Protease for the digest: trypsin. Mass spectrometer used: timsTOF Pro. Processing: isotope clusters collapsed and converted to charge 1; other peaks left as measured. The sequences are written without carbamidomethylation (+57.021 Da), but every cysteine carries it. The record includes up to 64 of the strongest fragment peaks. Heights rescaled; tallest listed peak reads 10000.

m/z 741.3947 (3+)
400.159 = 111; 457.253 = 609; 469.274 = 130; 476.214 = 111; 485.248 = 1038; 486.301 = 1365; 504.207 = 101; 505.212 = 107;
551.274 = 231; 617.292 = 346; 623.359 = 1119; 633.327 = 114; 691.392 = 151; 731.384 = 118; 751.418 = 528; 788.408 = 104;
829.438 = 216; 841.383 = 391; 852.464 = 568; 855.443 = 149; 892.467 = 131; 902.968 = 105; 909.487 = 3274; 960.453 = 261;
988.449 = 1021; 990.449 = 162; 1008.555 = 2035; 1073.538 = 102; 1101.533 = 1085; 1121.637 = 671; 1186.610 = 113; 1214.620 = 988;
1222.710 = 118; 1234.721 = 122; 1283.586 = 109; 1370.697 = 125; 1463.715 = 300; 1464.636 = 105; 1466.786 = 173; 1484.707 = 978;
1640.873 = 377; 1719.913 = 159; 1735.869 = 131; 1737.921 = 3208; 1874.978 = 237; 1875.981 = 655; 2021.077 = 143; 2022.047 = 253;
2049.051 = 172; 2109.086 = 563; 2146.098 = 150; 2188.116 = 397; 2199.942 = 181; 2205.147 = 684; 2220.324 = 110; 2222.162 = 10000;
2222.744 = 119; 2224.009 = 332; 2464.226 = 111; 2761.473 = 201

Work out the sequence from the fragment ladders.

Neutral mass 2221.162 Da (precursor m/z 741.3947, 3+).

y ions in order from the C-terminus, measured from water plus a proton (19.018):
y(n) 486.301: +467.283 = a gap, not read here
y(n) 623.359: +137.058 = H
y(n) 751.418: +128.059 = Q
y(n) 852.464: +101.046 = T
y(n) 909.487: +57.023 = G
y(n) 1008.555: +99.068 = V
y(n) 1121.637: +113.082 = L/I
y(n) 1234.721: +113.084 = L/I
y(n) 1640.873: +406.152 = a gap, not read here
y(n) 1737.921: +97.048 = P
y(n) 1874.978: +137.057 = H
y(n) 2022.047: +147.069 = F
y(n) 2109.086: +87.039 = S
Step from the last y ion to MH+: 113.08 = L/I

In the b series, reading runs from the N-terminus and begins at a proton (1.007):
b(n) 485.248: +484.241 = a gap, not read here
b(n) 841.383: +356.135 = a gap, not read here
b(n) 988.449: +147.066 = F
b(n) 1101.533: +113.084 = L/I
b(n) 1214.620: +113.087 = L/I
b(n) 1370.697: +156.077 = perhaps G + V (order unknown)

Between the cleavages of b 841.383 and y 1640.873, by the precursor mass: 259.08 = perhaps C(+57.02) + V, or M + Q (order unknown)

Combined: LSFHP<gap 259.08>FLLVGTQH<gap 467.283>. These steps give only the mass of each gap. L stands for leucine or isoleucine, which have the same mass.

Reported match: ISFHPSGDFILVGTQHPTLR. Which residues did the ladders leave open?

259.08: SGD, 259.080 by calculation
467.283: PTLR, 467.286 by calculation
Peptide mass: 2221.164 Da (calculated).

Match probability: 99%
Annotated peaks: [(486.301, "y4"), (623.359, "y5"), (751.418, "y6"), (852.464, "y7"), (909.487, "y8"), (1008.555, "y9"), (1121.637, "y10"), (1234.721, "y11"), (691.392, "y12 2+"), (1640.873, "y15"), (1737.921, "y16"), (1874.978, "y17"), (2022.047, "y18"), (2109.086, "y19"), (485.248, "b4"), (841.383, "b8"), (988.449, "b9"), (1101.533, "b10"), (551.274, "b10 2+"), (1214.620, "b11"), (1370.697, "b13"), (469.274, "y4-NH3"), (892.467, "y8-NH3"), (1719.913, "y16-H2O"), (457.253, "a4"), (960.453, "a9"), (1073.538, "a10"), (2222.162, "parent"), (504.207, "int(PSGDF)"), (617.292, "int(PSGDFI)")]